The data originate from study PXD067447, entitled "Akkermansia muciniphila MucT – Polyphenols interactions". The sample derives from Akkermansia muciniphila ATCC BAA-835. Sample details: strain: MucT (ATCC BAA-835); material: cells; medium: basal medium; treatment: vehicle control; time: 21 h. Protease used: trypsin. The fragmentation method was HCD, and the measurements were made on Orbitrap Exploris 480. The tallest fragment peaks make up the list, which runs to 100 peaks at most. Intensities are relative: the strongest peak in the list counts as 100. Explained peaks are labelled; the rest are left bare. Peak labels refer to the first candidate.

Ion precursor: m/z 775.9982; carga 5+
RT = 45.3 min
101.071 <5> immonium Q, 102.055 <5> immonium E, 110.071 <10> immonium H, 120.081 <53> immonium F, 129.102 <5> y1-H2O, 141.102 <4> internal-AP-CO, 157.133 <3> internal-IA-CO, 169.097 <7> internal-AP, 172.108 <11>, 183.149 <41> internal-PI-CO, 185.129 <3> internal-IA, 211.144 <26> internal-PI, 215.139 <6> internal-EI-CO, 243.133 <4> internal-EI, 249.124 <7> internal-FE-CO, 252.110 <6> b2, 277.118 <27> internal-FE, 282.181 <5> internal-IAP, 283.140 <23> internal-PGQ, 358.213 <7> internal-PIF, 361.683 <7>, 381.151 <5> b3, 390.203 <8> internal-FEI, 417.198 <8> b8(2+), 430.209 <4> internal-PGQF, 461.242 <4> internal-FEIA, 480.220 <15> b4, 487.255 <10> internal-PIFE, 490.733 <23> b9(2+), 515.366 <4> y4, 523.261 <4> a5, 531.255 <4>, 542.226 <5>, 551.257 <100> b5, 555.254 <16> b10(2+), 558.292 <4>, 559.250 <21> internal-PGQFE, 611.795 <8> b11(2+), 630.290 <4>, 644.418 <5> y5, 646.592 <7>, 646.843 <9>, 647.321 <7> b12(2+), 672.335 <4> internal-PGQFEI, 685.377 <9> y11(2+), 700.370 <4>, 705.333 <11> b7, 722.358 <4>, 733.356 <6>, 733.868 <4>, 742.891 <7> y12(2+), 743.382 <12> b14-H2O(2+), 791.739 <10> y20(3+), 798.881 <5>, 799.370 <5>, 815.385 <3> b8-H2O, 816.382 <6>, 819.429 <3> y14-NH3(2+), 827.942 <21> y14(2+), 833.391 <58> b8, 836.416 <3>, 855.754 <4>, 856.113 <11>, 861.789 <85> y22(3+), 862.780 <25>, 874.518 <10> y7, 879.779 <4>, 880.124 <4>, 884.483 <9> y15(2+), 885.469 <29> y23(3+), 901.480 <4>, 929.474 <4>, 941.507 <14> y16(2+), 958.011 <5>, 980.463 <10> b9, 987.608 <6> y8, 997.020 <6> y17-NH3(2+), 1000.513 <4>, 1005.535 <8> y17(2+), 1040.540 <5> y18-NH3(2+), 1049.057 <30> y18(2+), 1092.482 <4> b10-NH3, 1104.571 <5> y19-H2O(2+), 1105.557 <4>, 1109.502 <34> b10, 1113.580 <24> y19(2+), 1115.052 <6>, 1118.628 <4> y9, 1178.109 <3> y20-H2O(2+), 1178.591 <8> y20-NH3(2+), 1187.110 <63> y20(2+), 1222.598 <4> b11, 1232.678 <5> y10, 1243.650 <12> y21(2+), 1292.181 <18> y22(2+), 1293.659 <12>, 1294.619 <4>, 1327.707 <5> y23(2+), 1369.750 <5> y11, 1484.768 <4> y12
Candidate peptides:
  HNEVAPGQFEIAPIFESQNLAVDHNMLVMEVLRK: very high
Formula: C172H271N47O51S2 | Intensity explained: 86% | Bond coverage: 26 of 33 | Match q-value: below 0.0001 | Protein match: Glutamine synthetase catalytic region (Amuc_1258, B2URJ8) | Location: 278-311 | Measured neutral mass: 3874.955 Da | Order not fixed by the main ion series: H1-N2, P6-G7, A21-V22, V28-M29, V31-K34